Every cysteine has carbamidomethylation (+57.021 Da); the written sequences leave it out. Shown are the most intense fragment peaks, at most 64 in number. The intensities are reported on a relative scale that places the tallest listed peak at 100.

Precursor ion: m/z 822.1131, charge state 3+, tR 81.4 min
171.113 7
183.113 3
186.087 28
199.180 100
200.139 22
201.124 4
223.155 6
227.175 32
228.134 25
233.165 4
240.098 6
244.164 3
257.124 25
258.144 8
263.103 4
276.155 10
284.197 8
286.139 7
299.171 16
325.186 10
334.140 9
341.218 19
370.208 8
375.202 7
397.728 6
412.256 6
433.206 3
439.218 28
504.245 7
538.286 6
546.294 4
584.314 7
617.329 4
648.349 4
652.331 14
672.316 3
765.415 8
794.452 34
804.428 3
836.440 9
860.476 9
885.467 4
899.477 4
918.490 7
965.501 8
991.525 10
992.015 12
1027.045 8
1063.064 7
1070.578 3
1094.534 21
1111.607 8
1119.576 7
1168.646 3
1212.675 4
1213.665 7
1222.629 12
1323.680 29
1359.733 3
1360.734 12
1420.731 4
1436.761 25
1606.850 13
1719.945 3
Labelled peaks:
* 171.113 = int. LG
* 186.087 = int. NA
* 199.180 = a2
* 200.139 = int. IN-CO
* 227.175 = b2
* 228.134 = int. IN
* 257.124 = int. NAA
* 258.144 = y2-H2O
* 263.103 = int. FD
* 276.155 = y2
* 284.197 = int. LGI
* 286.139 = int. DLG
* 299.171 = int. INA
* 334.140 = int. AFD
* 341.218 = b3
* 370.208 = int. INAA
* 412.256 = b4
* 433.206 = int. FDLG
* 439.218 = y3
* 538.286 = y4
* 652.331 = y5
* 765.415 = y6
* 836.440 = y7
* 860.476 = y15++
* 965.501 = y8
* 991.525 = y17++
* 1027.045 = y18++
* 1094.534 = y9
* 1119.576 = y20++
* 1222.629 = y10
* 1323.680 = y11
* 1436.761 = y12
* 1606.850 = y14
* 1719.945 = y15
Peptide: LINAAFDLGIITKEEALNVYEK, 99%
Modified residues: none | Elemental formula: C113H182N26O35 | Calculated monoisotopic mass: 2463.3261 Da | Intensity explained: 74% | Backbone bonds with an ion: 17 of 21 | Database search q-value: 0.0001 | Species: Dreissena polymorpha

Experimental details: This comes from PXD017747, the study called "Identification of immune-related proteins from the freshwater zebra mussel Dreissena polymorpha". The material is from Dreissena polymorpha. Digestion was done with trypsin. Acquired on Q Exactive HF.